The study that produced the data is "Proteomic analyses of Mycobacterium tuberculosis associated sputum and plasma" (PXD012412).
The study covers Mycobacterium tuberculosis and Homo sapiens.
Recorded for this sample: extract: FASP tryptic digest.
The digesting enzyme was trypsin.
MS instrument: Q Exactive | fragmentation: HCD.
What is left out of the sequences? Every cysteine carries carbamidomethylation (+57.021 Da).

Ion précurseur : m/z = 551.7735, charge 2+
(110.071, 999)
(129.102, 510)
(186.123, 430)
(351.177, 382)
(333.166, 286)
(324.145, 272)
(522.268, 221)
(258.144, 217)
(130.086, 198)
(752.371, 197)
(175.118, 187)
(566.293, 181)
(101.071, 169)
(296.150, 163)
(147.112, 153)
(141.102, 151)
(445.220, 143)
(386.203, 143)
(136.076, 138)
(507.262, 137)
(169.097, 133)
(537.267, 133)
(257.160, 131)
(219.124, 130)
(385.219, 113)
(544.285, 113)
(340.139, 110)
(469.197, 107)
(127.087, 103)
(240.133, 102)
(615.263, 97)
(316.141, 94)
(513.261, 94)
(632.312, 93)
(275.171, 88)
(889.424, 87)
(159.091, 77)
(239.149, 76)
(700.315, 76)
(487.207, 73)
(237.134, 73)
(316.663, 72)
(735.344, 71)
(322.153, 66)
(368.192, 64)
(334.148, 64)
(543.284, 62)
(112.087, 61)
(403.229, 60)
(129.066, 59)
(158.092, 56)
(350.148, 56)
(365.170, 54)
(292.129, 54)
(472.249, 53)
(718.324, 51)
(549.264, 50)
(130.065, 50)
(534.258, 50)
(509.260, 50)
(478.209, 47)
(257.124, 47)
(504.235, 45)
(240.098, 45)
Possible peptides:
* NVHWYQQK - firm, 99%
Elemental formula: C51H71N15O13
Intensity explained: 68%
Backbone bonds with an ion: 6 of 7
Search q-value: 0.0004
From protein: Immunoglobulin lambda variable 3-9 (IGLV3-9, A0A075B6K5)
Position in protein: 50-57
Annotation:
ion	m/z
y1+	147.112
y2+	275.171
y3+	403.229
y4+	566.293
y5+	752.371
y6+	889.424
y6++	445.220
b3+	351.177
b5+	700.315
y1-H2O+	129.102
y1-NH3+	130.086
y2-H2O+	257.160
y2-NH3+	258.144
y3-H2O+	385.219
y3-NH3+	386.203
y4-NH3+	549.264
y5-NH3+	735.344
b3-H2O+	333.166
b3-NH3+	334.148
a2+	186.123
internal VH	237.134
internal QQ	257.124
internal YQ	292.129
internal HW-CO	296.150
internal WY-CO	322.153
internal HW	324.145
internal WY	350.148
internal WYQ	478.209
internal HWY	487.207
internal HWYQ	615.263
Q immonium	101.071
H immonium	110.071
Y immonium	136.076
W immonium	159.091